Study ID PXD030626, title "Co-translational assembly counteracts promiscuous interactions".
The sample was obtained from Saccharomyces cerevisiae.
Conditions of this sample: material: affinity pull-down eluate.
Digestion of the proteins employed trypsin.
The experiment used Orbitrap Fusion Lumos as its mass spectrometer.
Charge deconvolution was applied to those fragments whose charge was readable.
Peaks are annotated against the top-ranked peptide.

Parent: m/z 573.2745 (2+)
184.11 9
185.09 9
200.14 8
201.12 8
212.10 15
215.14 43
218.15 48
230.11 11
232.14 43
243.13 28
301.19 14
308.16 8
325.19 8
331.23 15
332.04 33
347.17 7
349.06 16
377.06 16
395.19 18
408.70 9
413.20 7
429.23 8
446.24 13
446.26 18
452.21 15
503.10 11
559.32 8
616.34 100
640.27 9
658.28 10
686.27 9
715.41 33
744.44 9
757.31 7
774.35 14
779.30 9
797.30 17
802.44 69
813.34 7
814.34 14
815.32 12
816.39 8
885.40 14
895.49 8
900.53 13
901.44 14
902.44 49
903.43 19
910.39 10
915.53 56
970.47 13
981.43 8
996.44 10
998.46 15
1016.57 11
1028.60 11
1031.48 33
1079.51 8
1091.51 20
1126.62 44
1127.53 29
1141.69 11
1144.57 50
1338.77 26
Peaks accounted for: y2 218.15, a2 215.14, b2 243.13, b7-H2O 797.30, y8++ 452.21, y3 331.23, y8-H2O 885.40, b7 815.32, b8-H2O 910.39, y7++ 408.70, y7 816.39, b9-H2O 981.43, y2-NH3 201.12, y2-H2O 200.14
Sequences that fit: {"LESFAQDLAK + an aluminium ion in place of three protons (+23.958 Da) (site open)": "low, 40%"}